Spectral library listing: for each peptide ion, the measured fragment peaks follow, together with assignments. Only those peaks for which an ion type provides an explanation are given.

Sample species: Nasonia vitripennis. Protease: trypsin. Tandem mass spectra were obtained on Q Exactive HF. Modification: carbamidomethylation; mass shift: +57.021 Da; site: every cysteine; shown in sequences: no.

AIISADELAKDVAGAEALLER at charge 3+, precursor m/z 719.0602
	157.134 93 [a2+]
	175.119 25 [y1+]
	185.128 63 [b2+]
	201.123 15 [internal IS]
	245.077 8 [internal DE]
	298.212 14 [b3+]
	304.161 12 [y2+]
	358.160 12 [internal DEL]
	403.146 8 [internal SADE]
	417.245 21 [y3+]
	530.330 24 [y4+]
	601.368 45 [y5+]
	636.350 8 [y12++]
	700.350 10 [b7+]
	730.409 35 [y6+]
	792.935 10 [y15++]
	801.448 21 [y7+]
	850.450 15 [y16++]
	858.468 100 [y8+]
	885.965 20 [y17++]
	986.024 57 [y19++]
	1028.576 20 [y10+]
	1127.594 36 [b11+]
	1143.599 40 [y11+]
	1226.665 10 [b12+]
	1271.689 23 [y12+]
	1342.729 18 [y13+]
ID confidence: 0.99